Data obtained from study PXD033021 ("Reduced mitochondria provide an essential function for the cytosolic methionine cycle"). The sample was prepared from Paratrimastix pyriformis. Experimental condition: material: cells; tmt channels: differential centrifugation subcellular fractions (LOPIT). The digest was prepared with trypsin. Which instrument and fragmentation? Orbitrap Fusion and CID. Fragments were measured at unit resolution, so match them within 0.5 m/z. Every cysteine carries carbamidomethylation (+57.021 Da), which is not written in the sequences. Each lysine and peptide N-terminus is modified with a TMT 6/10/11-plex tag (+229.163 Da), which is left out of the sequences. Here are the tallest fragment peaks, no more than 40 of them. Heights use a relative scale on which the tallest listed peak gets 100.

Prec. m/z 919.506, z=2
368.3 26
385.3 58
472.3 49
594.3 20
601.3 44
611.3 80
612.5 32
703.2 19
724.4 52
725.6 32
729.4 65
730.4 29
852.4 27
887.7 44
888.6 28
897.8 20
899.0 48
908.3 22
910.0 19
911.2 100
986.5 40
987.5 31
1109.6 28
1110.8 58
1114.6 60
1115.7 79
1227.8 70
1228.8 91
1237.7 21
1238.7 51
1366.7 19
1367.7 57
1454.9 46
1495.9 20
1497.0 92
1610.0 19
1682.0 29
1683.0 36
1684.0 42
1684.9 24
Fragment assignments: 385.3 y3 +PIR, 611.3 y5 +PE, 724.4 y6 +L, 852.4 y7 +Q, 1109.6 y9 +WA, 1237.7 y10 +Q, 1366.7 y11 +E, 472.3 b2 +LE, 601.3 b3 +E, 729.4 b4 +Q, 986.5 b6 +WA, 1114.6 b7 +Q, 1227.8 b8 +L, 368.3 y3-NH3, 594.3 y5-NH3, 612.5 y5 isotope, 725.6 y6 isotope, 730.4 b4 isotope, 987.5 b6 isotope
Peptide matches:
* LEEQWAQLPEPIR: high
Monoisotopic mass: 1836.9937 Da | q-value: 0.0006 | From protein: Importin subunit alpha-1a (PAPYR_1830, A0ABQ8UVE2) | Residues: 1026-1038 | Organism: Paratrimastix pyriformis